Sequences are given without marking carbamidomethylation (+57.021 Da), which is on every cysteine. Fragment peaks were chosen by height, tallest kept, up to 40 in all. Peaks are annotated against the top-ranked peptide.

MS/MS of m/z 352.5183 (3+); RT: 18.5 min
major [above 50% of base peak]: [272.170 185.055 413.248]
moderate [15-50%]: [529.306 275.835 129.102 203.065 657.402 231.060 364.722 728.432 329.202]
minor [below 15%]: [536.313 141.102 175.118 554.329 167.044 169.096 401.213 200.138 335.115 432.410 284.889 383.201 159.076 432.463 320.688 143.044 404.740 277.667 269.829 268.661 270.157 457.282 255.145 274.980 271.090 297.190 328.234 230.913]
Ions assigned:
y2 272.170
y7++ 413.248
y4 529.306
y7+++ 275.835
a2 203.065
y5 657.402
b2 231.060
y6++ 364.722
y6 728.432
y5++ 329.202
internal PA-CO 141.102
y1 175.118
internal PAKKE 554.329
internal PA 169.096
y3 401.213
internal AK 200.138
y3-H2O 383.201
y5-NH3++ 320.688
y7-NH3++ 404.740
y2-NH3 255.145
internal PAK 297.190
internal AKK 328.234
Proposed peptide: DDPAKKEPR - 0.99
Mods: none
Calculated mass: 1054.5407 Da
Protein match: Secernin-1 (SCRN1, Q12765)
Protein positions: 328-336
Measured neutral mass: 1054.533 Da

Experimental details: Material from Homo sapiens was analysed. Fragmentation mode: HCD.